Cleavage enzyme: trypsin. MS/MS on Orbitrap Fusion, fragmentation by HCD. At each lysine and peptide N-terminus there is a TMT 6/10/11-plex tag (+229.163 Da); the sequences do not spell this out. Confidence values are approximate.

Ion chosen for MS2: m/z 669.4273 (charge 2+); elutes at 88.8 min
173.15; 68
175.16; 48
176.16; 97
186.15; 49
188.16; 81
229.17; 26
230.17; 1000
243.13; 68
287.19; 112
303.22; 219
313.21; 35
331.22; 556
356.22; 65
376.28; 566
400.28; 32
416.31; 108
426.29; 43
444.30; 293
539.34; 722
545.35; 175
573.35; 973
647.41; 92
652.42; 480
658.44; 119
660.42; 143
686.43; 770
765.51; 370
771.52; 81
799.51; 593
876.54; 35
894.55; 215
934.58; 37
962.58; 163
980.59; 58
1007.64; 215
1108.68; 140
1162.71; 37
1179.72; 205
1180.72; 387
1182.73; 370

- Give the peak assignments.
  y(1): 376.28
y(2): 539.34
y(3): 652.42
y(4): 765.51
y(5): 894.55
y(6): 1007.64
b(1): 331.22
b(2): 444.30
b(3): 573.35
b(4): 686.43
b(5): 799.51
b(6): 962.58
y(5)-H2O: 876.54
b(2)-H2O: 426.29
a(1): 303.22
a(2): 416.31
a(3): 545.35
a(4): 658.44
a(5): 771.52
a(6): 934.58
p-H2O 2+: 660.42
LE internal: 243.13
LEL internal: 356.22
intact tag: 230.17

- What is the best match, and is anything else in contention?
  TLELLYK (prob. 99%)